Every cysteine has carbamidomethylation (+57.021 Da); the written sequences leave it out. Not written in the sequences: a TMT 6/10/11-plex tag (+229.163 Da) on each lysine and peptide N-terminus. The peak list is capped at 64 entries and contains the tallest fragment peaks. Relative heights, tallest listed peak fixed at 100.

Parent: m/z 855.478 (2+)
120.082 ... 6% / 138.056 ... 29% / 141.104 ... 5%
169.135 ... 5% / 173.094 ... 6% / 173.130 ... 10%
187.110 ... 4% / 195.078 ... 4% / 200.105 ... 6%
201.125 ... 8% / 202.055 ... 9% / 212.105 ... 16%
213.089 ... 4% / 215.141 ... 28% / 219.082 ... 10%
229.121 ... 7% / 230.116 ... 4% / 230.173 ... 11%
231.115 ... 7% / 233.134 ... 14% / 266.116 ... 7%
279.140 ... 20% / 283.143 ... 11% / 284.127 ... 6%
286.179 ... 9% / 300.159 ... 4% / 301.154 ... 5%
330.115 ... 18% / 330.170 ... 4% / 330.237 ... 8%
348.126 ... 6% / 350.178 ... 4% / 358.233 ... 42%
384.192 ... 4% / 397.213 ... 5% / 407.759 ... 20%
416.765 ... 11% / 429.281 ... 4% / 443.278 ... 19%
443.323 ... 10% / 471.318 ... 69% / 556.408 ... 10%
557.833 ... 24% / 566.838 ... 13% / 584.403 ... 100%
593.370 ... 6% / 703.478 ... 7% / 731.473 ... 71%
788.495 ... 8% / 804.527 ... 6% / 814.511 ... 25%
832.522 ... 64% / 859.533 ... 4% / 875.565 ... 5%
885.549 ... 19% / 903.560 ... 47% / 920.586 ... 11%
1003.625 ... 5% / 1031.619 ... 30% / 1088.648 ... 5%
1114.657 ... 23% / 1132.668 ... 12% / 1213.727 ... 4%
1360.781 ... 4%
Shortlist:
1) QLIFTAQTVEAM[Oxidation]I (confidence 99%)
Modified residues: oxidation on M12
Calculated mass: 1708.9272 Da
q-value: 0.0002
Protein: Pyridoxamine 5'-phosphate oxidase-related FMN-binding (Dhaf_0013, B8FXX7)
Residues: 89-101
Organism: Desulfitobacterium hafniense
Measured neutral mass: 1708.941 Da
Order not shown by the fragments: V9-E10, M12-I13
Labelled peaks: 120.08: imm F | 173.09: int. TA | 173.13: int. TV-CO | 200.11: int. AQ | 201.13: int. TV | 212.11: int. QT-H2O | 215.14: y2-CH4SO | 219.08: int. AM[Oxidation] | 229.12: int. VE | 230.12: int. QT | 230.17: tag ion | 279.14: y2 | 283.14: int. TAQ-H2O | 286.18: y3-CH4SO | 300.16: int. VEA | 301.15: int. TAQ | 330.12: int. EAM[Oxidation]-H2O | 330.17: int. TVE | 330.24: a1 | 348.13: int. EAM[Oxidation] | 350.18: y3 | 358.23: b1 | 443.32: a2 | 471.32: b2 | 556.41: a3 | 584.40: b3 | 703.48: a4 | 731.47: b4 | 804.53: a5 | 814.51: b5-H2O | 832.52: b5 | 875.57: a6 | 885.55: b6-H2O | 903.56: b6 | 1003.63: a7 | 1031.62: b7 | 1114.66: b8-H2O | 1132.67: b8 | 1213.73: b9-H2O | 1360.78: b10

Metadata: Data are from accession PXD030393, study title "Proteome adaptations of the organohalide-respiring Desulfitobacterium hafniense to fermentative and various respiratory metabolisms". The sample material stems from Desulfitobacterium hafniense DCB-2. Sample details: strain: DCB-2; material: cells; extract: OFF-Gel peptide fraction; fraction: 01. Digestion was done with trypsin. Note that the data were acquired on Orbitrap Fusion Lumos with HCD fragmentation.